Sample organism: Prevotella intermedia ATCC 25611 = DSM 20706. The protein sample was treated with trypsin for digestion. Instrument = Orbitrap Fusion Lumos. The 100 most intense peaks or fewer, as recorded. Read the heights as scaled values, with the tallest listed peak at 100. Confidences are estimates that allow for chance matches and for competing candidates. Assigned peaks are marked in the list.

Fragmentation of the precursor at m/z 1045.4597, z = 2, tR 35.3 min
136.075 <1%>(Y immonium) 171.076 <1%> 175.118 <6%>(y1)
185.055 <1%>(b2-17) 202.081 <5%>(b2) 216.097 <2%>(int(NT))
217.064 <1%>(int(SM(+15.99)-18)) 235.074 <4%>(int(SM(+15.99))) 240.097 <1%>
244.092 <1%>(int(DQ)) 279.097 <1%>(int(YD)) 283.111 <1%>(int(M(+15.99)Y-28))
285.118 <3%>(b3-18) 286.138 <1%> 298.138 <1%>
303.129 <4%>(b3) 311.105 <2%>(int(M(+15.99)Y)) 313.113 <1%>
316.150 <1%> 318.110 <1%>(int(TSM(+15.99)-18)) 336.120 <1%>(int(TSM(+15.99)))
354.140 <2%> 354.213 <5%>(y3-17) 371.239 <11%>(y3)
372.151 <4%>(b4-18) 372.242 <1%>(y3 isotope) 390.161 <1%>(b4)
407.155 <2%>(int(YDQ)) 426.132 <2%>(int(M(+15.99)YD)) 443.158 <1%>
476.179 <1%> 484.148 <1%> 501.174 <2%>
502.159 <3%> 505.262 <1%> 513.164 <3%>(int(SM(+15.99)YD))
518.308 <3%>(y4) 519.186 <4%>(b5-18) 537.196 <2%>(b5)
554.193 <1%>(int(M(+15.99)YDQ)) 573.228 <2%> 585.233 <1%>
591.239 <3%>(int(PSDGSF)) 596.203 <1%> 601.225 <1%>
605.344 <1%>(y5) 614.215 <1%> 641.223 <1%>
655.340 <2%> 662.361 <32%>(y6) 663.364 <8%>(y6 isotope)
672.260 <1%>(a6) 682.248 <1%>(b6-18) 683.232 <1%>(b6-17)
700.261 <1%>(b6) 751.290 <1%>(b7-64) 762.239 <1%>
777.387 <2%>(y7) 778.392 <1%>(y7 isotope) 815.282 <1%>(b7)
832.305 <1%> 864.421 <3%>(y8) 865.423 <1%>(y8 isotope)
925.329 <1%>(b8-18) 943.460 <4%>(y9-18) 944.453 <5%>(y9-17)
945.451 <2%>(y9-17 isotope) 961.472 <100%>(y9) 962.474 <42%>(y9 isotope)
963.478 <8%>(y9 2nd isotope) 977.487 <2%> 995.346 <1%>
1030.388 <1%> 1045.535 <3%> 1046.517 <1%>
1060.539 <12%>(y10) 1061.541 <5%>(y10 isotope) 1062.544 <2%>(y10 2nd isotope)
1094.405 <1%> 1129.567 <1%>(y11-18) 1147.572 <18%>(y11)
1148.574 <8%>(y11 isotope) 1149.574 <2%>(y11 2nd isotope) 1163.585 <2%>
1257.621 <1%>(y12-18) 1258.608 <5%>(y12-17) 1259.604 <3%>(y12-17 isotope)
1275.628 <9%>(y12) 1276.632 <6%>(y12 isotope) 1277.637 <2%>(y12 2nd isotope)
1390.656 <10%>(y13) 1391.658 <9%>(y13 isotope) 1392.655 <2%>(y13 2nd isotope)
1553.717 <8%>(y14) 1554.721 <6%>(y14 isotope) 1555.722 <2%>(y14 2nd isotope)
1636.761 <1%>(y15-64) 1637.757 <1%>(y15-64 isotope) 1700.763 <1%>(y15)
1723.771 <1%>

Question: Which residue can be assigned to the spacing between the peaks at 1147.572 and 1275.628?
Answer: Gap of 128.056 observed, consistent with residue mass 128.059 for glutamine (Q).

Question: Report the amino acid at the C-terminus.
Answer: The residue is arginine (R).

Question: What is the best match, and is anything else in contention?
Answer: SNTSM(+15.99)YDQSVPSDGSFPVR
Confidence in the match: confident
Other contenders: none close

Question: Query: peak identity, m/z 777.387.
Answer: The peak at m/z 777.387 is y7: the last 7 residues (DGSFPVR), charge 1+.

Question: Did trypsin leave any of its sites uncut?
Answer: Zero missed sites.

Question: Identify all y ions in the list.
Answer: y1, y3, y4, y5, y6, y7, y8, y9, y10, y11, y12, y13, y14 and y15.

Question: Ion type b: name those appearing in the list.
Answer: b2, b3, b4, b5, b6 and b7.